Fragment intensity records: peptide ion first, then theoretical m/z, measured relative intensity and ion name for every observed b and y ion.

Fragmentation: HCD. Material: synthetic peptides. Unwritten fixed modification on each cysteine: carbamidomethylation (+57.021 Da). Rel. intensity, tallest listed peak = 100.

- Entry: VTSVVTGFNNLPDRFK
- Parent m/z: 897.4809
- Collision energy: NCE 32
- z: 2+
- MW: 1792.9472
#1 147.113,18 [y1]
#2 201.123,33 [b2]
#3 288.155,33 [b3]
#4 387.224,32 [b4]
#5 450.282,39 [y3]
#6 654.838,17 [y11^2]
#7 662.362,85 [y5]
#8 797.423,16 [y14^2]
#9 847.947,18 [y15^2]
#10 889.489,29 [y7]
#11 1003.532,34 [y8]
#12 1150.600,19 [y9]
#13 1207.622,83 [y10]
#14 1308.670,100 [y11]
#15 1407.738,48 [y12]
END

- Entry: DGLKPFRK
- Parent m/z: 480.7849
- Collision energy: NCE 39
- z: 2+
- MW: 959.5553
#1 147.113,21 [y1]
#2 173.056,3 [b2]
#3 274.171,3 [y4^2]
#4 303.214,2 [y2]
#5 338.219,5 [y5^2]
#6 407.732,4 [b7^2]
#7 414.235,2 [b4]
#8 423.271,10 [y7^2]
#9 450.282,4 [y3]
#10 547.335,100 [y4]
#11 675.430,18 [y5]
#12 788.514,1 [y6]
END

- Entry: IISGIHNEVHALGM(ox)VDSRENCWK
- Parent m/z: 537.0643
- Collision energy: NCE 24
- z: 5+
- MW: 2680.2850
#1 147.113,9 [y1]
#2 227.175,37 [b2]
#3 490.224,100 [y7^2]
#4 493.223,8 [y3]
#5 504.231,6 [y12^3]
#6 573.596,27 [y14^3]
#7 606.619,21 [y15^3]
#8 687.647,14 [y17^3]
#9 699.300,20 [y11^2]
#10 733.334,22 [y18^3]
#11 744.885,7 [b14^2]
#12 755.842,13 [y12^2]
#13 790.036,9 [y20^3]
#14 791.361,25 [y13^2]
#15 819.046,14 [y21^3]
END

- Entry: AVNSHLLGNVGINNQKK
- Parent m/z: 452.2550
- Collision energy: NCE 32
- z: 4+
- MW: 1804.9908
#1 147.113,19 [y1]
#2 171.113,39 [b2]
#3 259.158,1 [y4^2]
#4 275.208,11 [y2]
#5 285.156,8 [b3]
#6 311.669,1 [b6^2]
#7 316.180,9 [y5^2]
#8 372.188,1 [b4]
#9 372.722,8 [y6^2]
#10 401.233,30 [y7^2]
#11 403.266,6 [y3]
#12 450.767,13 [y8^2]
#13 478.944,18 [y13^3]
#14 507.788,3 [y9^2]
#15 507.955,6 [y14^3]
#16 509.247,7 [b5]
#17 517.309,17 [y4]
#18 536.299,22 [y10^2]
#19 545.969,21 [y15^3]
#20 578.992,8 [y16^3]
#21 592.841,16 [y11^2]
#22 622.331,28 [b6]
#23 631.352,72 [y5]
#24 649.383,15 [y12^2]
#25 717.912,8 [y13^2]
#26 744.436,26 [y6]
#27 761.428,5 [y14^2]
#28 766.402,3 [b15^2]
#29 792.436,3 [b8]
#30 801.458,100 [y7]
#31 900.526,7 [y8]
#32 906.479,6 [b9]
#33 1014.569,1 [y9]
#34 1071.591,6 [y10]
#35 1184.675,3 [y11]
END

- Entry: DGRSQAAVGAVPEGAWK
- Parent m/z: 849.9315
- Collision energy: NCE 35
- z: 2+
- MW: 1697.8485
#1 147.113,83 [y1]
#2 173.056,4 [b2]
#3 329.157,17 [b3]
#4 333.192,100 [y2]
#5 393.199,5 [b8^2]
#6 404.229,19 [y3]
#7 416.189,11 [b4]
#8 421.709,22 [b9^2]
#9 457.228,10 [b10^2]
#10 461.251,51 [y4]
#11 544.247,5 [b5]
#12 590.293,7 [y5]
#13 615.284,13 [b6]
#14 686.322,30 [b7]
#15 687.346,76 [y6]
#16 785.390,16 [b8]
#17 786.414,8 [y7]
#18 842.411,33 [b9]
END

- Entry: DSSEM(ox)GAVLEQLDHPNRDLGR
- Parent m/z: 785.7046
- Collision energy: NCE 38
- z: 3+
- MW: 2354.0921
#1 175.119,14 [y1]
#2 203.066,11 [b2]
#3 232.140,2 [y2]
#4 290.098,2 [b3]
#5 345.224,42 [y3]
#6 414.228,10 [y7^2]
#7 419.141,4 [b4]
#8 460.251,5 [y4]
#9 482.757,100 [y8^2]
#10 540.271,5 [y9^2]
#11 660.842,9 [y11^2]
#12 725.363,10 [y12^2]
#13 781.905,20 [y13^2]
#14 827.448,4 [y7]
#15 831.440,21 [y14^2]
#16 866.958,8 [y15^2]
#17 895.469,25 [y16^2]
#18 964.507,17 [y8]
#19 968.987,2 [y17^2]
END

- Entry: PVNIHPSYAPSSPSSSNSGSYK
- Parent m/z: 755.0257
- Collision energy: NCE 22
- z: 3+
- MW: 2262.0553
#1 147.113,2 [y1]
#2 197.128,5 [b2]
#3 311.171,2 [b3]
#4 424.255,3 [b4]
#5 454.735,6 [b8^2]
#6 490.253,31 [b9^2]
#7 507.230,100 [y10^2]
#8 538.780,15 [b10^2]
#9 541.262,4 [y5]
#10 550.746,21 [y11^2]
#11 561.314,14 [b5]
#12 582.296,17 [b11^2]
#13 625.812,23 [b12^2]
#14 642.789,75 [y13^2]
#15 655.305,3 [y6]
#16 674.338,3 [b13^2]
#17 678.307,11 [y14^2]
#18 717.854,5 [b14^2]
#19 742.337,10 [y7]
#20 829.369,9 [y8]
#21 851.881,24 [y17^2]
#22 916.401,14 [y9]
#23 979.500,52 [b9]
#24 1013.453,62 [y10]
#25 1033.974,8 [y20^2]
#26 1100.485,10 [y11]
#27 1163.584,9 [b11]
#28 1187.517,10 [y12]
#29 1250.616,21 [b12]
#30 1284.570,13 [y13]
END

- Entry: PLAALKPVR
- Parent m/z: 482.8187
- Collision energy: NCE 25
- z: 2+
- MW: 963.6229
#1 175.119,9 [y1]
#2 211.144,45 [b2]
#3 282.181,32 [b3]
#4 306.713,2 [y5^2]
#5 342.232,4 [y6^2]
#6 353.218,33 [b4]
#7 371.240,30 [y3]
#8 377.750,90 [y7^2]
#9 434.292,48 [y8^2]
#10 466.302,19 [b5]
#11 499.335,34 [y4]
#12 594.397,7 [b6]
#13 612.419,32 [y5]
#14 683.456,39 [y6]
#15 754.493,100 [y7]
#16 790.519,4 [b8]
#17 867.577,14 [y8]
END

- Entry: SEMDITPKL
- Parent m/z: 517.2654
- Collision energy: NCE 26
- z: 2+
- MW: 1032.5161
#1 132.102,9 [y1]
#2 217.082,79 [b2]
#3 260.197,8 [y2]
#4 348.122,5 [b3]
#5 357.250,40 [y3]
#6 409.228,11 [y7^2]
#7 458.297,27 [y4]
#8 463.149,12 [b4]
#9 571.381,21 [y5]
#10 576.233,5 [b5]
#11 677.281,4 [b6]
#12 686.408,41 [y6]
#13 817.449,100 [y7]
END

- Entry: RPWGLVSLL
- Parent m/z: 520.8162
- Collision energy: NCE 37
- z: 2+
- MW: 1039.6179
#1 132.102,42 [y1]
#2 245.186,20 [y2]
#3 254.161,11 [b2]
#4 305.677,2 [b5^2]
#5 332.218,1 [y3]
#6 355.211,2 [b6^2]
#7 398.727,8 [b7^2]
#8 440.240,5 [b3]
#9 497.262,25 [b4]
#10 610.346,71 [b5]
#11 709.414,43 [b6]
#12 796.446,100 [b7]
#13 909.531,21 [b8]
END

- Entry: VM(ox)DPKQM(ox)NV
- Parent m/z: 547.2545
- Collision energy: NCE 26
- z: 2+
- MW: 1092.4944
#1 118.086,3 [y1]
#2 232.129,15 [y2]
#3 247.111,59 [b2]
#4 362.138,54 [b3]
#5 379.165,7 [y3]
#6 431.694,12 [b7^2]
#7 488.715,36 [b8^2]
#8 497.720,35 [y8^2]
#9 587.286,2 [b5]
#10 635.318,7 [y5]
#11 715.344,15 [b6]
#12 732.371,100 [y6]
#13 847.398,81 [y7]
#14 862.380,19 [b7]
#15 976.423,5 [b8]
#16 994.433,14 [y8]
END